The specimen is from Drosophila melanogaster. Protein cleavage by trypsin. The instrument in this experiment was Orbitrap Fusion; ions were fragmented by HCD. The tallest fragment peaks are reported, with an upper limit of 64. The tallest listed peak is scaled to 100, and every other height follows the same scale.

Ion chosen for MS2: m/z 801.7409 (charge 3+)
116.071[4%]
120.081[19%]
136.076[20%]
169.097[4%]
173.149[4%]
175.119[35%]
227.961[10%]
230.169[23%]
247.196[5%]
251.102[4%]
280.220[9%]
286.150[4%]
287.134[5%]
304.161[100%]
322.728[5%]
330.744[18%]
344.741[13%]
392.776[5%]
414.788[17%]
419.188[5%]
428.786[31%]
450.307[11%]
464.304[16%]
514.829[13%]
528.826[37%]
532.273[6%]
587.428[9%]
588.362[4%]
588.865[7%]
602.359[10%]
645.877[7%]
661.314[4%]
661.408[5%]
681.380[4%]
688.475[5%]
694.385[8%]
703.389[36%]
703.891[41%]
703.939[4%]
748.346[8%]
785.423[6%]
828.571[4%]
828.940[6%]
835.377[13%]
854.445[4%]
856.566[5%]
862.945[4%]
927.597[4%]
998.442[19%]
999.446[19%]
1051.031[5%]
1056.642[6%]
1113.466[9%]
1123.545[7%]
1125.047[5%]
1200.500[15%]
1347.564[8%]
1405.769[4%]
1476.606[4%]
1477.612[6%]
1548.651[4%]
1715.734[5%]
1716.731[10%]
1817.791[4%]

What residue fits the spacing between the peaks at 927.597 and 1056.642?
The spacing of 129.045 matches glutamate (E), whose residue mass is 129.043.

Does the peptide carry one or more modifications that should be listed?
Yes. On the peptide: a TMT 6/10/11-plex tag on the N-terminus and a TMT 6/10/11-plex tag on K1.

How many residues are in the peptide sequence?
Residue count: 17.

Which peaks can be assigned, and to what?
175.119 [y1], 304.161 [y2], 419.188 [y3], 532.273 [y4], 661.314 [y5], 748.346 [y6], 835.377 [y7], 998.442 [y8], 1113.466 [y9], 1200.500 [y10], 1347.564 [y11], 1476.606 [y12], 1715.734 [y15], 587.428 [b1], 688.475 [b2], 344.741 [b2++], 856.566 [b4], 428.786 [b4++], 927.597 [b5], 464.304 [b5++], 1056.642 [b6], 528.826 [b6++], 602.359 [b7++], 645.877 [b8++], 1405.769 [b9], 703.389 [b9++], 286.150 [y2-H2O], 287.134 [y2-NH3], 694.385 [b9-H2O++], 862.945 [b12-H2O++], 828.571 [a4], 169.097 [int(PA)], 251.102 [int(YS)], 120.081 [imm. F], 136.076 [imm. Y], 230.169 [cleaved tag], 703.891 [b9++ M+1], 999.446 [y8 M+1], 1477.612 [y12 M+1], 1716.731 [y15 M+1]

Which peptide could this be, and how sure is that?
[TMT6plex]-K[TMT6plex]TPAAEFSDYSSEIDER
ID confidence: very high

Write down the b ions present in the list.
b1, b2, b4, b5, b6, b7, b8 and b9.

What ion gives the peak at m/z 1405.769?
The peak at m/z 1405.769 belongs to b9, i.e. the first 9 residues (KTPAAEFSD), charge 1+.

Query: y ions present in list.
y1, y2, y3, y4, y5, y6, y7, y8, y9, y10, y11, y12 and y15.